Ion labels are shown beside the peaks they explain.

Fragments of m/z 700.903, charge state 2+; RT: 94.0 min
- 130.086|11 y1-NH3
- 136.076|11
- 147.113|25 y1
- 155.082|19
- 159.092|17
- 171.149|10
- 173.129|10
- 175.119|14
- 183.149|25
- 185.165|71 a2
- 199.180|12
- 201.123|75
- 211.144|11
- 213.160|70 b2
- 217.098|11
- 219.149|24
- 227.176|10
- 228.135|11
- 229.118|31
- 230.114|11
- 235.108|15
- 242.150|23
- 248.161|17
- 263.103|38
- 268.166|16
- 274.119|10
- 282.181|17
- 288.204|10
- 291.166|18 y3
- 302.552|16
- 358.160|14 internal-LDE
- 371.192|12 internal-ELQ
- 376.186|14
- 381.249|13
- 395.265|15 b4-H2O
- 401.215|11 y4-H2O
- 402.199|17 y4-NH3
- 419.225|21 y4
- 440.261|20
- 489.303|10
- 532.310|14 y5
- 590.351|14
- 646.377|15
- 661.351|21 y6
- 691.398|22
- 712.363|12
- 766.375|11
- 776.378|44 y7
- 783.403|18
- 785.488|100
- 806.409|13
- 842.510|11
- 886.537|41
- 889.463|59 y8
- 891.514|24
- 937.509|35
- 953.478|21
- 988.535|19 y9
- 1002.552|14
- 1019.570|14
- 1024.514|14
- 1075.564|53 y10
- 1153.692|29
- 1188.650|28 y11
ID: VLLSVLDELQGSK - confident
PTMs: none
Chemical formula: C62H109N15O21
Calculated mass: 1399.7922 Da
Intensity explained: 36%
Cleavages seen: 10 of 12
Protein match: formate--tetrahydrofolate ligase (KK1_031311, A0A151RWZ9)
Protein's organism: Cajanus cajan
Stretches of unproven order: V1-L2, G11-S12
Apparently also in the isolation window: FDLAFC[+57.0215]GSLLEK [z=2] - b2 263.103, b3 376.186, y6 646.377, y7 806.409, y8 953.478, y9 1024.514

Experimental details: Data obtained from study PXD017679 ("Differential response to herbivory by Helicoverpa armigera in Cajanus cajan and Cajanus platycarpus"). Derived from Cajanus cajan. Conditions of this sample: material: leaf. Proteins were digested with trypsin. These spectra were measured on Q Exactive HF.